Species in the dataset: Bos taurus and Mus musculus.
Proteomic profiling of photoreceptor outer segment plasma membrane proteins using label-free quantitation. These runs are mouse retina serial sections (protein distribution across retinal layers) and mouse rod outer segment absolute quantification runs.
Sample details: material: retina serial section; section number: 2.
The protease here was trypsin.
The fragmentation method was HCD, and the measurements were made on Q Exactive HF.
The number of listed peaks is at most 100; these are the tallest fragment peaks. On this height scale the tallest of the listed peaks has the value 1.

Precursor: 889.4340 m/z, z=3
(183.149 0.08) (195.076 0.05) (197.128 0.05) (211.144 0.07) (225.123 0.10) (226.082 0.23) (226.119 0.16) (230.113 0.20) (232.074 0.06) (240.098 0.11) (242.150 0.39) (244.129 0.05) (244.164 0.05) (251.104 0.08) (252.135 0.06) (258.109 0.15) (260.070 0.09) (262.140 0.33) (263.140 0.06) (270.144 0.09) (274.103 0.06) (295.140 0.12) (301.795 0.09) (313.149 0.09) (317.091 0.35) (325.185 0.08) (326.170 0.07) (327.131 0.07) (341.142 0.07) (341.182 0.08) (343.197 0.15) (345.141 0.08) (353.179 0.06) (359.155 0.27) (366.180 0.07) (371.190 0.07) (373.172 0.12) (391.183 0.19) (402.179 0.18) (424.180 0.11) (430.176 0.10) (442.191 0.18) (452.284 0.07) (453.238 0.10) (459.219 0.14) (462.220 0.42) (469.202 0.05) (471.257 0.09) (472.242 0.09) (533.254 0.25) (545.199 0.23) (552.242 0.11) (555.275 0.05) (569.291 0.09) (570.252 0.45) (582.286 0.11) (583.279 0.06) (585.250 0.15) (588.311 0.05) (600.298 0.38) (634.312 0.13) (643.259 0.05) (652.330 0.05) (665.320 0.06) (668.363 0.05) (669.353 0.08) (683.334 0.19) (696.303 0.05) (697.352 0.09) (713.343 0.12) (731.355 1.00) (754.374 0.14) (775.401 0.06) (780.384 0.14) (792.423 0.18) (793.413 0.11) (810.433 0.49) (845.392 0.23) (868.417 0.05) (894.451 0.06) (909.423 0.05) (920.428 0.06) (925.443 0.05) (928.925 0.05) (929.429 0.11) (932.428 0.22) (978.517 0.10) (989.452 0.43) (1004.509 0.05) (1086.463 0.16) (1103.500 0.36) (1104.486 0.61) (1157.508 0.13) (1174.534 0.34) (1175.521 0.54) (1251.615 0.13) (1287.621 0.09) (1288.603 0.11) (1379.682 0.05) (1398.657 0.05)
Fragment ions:
- y2, 262.140
- y3, 391.183
- y4, 462.220
- y5, 533.254
- y6, 634.312
- y7, 731.355
- y7^2+, 366.180
- y8, 845.392
- y9, 932.428
- y10, 989.452
- y11, 1103.500
- y11^2+, 552.242
- y12, 1174.534
- y13, 1287.621
- y19^2+, 928.925
- b2, 242.150
- b3, 343.197
- b4, 471.257
- b5, 600.298
- b6, 697.352
- b7, 810.433
- b9, 978.517
- b12, 1251.615
- b13, 1379.682
- y2-H2O, 244.129
- y3-H2O, 373.172
- y7-H2O, 713.343
- y11-NH3, 1086.463
- y12-NH3, 1157.508
- y14-NH3, 1398.657
- y19-NH3^2+, 920.428
- b2-NH3, 225.123
- b3-H2O, 325.185
- b3-NH3, 326.170
- b4-H2O, 453.238
- b5-H2O, 582.286
- b5-NH3, 583.279
- b7-H2O, 792.423
- b7-NH3, 793.413
- a6, 669.353
- int. PL-CO, 183.149
- int. PL, 211.144
- int. PAG, 226.119
- int. QT, 230.113
- int. QE-H2O, 240.098
- int. PTA-H2O, 252.135
- int. QE, 258.109
- int. PTA, 270.144
- int. GSE, 274.103
- int. NPT-H2O, 295.140
- int. NPT, 313.149
- int. SEQ-H2O, 327.131
- int. PTAA, 341.182
- int. SEQ, 345.141
- int. EQL-H2O, 353.179
- int. TQE, 359.155
- int. EQL, 371.190
- int. PAGSE, 442.191
- int. PAGSEQ, 570.252
- int. PTAAED, 585.250
- y19^2+ isotope, 929.429
ID: LQTQEPLPAGSEQLANGSNPTAAEDK
Certainty: 0.99
Elemental formula: C111H180N32O44
Precursor mass error: -1.1 ppm
Intensity explained: 69%
Species: Mus musculus
Neutral mass: 2665.280 Da
Stretches of unproven order: L1-Q2, P8-A9, G10-E12, D25-K26